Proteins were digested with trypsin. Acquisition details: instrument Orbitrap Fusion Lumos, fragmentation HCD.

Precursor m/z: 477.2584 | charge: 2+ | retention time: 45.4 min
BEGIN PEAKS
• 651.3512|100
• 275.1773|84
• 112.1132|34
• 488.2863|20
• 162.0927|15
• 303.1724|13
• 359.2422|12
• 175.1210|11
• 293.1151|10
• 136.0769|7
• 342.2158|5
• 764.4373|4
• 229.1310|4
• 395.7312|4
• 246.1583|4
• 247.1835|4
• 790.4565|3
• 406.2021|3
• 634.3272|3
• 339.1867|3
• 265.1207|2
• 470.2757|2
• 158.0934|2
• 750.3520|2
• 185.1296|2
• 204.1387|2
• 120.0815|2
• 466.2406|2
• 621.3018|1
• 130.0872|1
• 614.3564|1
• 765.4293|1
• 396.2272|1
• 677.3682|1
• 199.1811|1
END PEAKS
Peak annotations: 175.1210 is y1+ | 246.1583 is y2+ | 359.2422 is y3+ | 488.2863 is y4+ | 651.3512 is y5+ | 764.4373 is y6+ | 303.1724 is b2+ | 466.2406 is b3+ | 158.0934 is y1-NH3+ | 229.1310 is y2-NH3+ | 342.2158 is y3-NH3+ | 470.2757 is y4-H2O+ | 634.3272 is y5-NH3+ | 162.0927 is a1+ | 275.1773 is a2+ | 185.1296 is internal-IA | 265.1207 is internal-YE-CO | 293.1151 is internal-YE | 406.2021 is internal-IYE | 120.0815 is F immonium | 136.0769 is Y immonium
Top hit: [Acetyl]-FIYEIAR
Match confidence: fairly high
Other contenders: none in contention
PTMs: acetylation on the N-terminus
Elemental formula: C46H68N10O12
Monoisotopic mass: 952.5018 Da
Error: +0.4 ppm
Bond coverage: 6 of 6
Measured neutral mass: 952.502 Da
Order not shown by the fragments: none